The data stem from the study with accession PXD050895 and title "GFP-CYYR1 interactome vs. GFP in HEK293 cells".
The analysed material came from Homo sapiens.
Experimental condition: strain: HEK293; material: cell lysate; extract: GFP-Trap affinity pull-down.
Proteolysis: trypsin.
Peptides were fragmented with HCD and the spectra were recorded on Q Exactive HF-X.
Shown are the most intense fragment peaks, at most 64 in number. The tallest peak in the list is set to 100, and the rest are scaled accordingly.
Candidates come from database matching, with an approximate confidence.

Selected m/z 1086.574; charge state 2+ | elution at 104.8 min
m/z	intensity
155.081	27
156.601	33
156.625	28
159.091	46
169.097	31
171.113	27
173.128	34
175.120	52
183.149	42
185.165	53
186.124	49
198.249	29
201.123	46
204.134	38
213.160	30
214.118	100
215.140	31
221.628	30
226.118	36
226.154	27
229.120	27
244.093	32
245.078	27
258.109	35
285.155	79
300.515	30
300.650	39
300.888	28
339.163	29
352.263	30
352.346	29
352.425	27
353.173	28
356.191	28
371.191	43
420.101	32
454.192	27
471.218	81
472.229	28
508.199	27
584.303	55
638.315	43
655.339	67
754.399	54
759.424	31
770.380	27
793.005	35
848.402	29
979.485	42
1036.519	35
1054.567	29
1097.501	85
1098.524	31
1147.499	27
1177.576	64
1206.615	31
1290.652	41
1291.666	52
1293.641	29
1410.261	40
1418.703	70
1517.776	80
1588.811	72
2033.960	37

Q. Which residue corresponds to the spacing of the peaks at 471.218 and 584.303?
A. Taking the difference yields 113.085, in agreement with leucine or isoleucine (L/I), residue mass 113.084.

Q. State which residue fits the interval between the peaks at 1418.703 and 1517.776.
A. With a residue mass of 99.068, valine (V) matches the gap of 99.073.

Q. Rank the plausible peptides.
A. NVAADIAVQLCESVANKLEGK (prob. 0.99)

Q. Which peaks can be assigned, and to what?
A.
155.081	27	?
156.601	33	?
156.625	28	?
159.091	46	?
169.097	31	?
171.113	27	?
173.128	34	?
175.120	52	?
183.149	42	?
185.165	53	?
186.124	49	a2
198.249	29	?
201.123	46	?
204.134	38	y2
213.160	30	?
214.118	100	b2
215.140	31	?
221.628	30	?
226.118	36	?
226.154	27	?
229.120	27	?
244.093	32	?
245.078	27	?
258.109	35	int AAD
285.155	79	b3
300.515	30	?
300.650	39	?
300.888	28	?
339.163	29	b4-NH3
352.263	30	?
352.346	29	?
352.425	27	?
353.173	28	?
356.191	28	b4
371.191	43	int AADI
420.101	32	?
454.192	27	b5-NH3
471.218	81	b5
472.229	28	?
508.199	27	?
584.303	55	b6
638.315	43	b7-NH3
655.339	67	b7
754.399	54	b8
759.424	31	y7
770.380	27	?
793.005	35	?
848.402	29	?
979.485	42	?
1036.519	35	?
1054.567	29	?
1097.501	85	?
1098.524	31	?
1147.499	27	?
1177.576	64	y11
1206.615	31	?
1290.652	41	y12
1291.666	52	y12 isotope
1293.641	29	?
1410.261	40	?
1418.703	70	y13
1517.776	80	y14
1588.811	72	y15
2033.960	37	?

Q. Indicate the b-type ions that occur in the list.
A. b2, b3, b4, b5, b6, b7 and b8.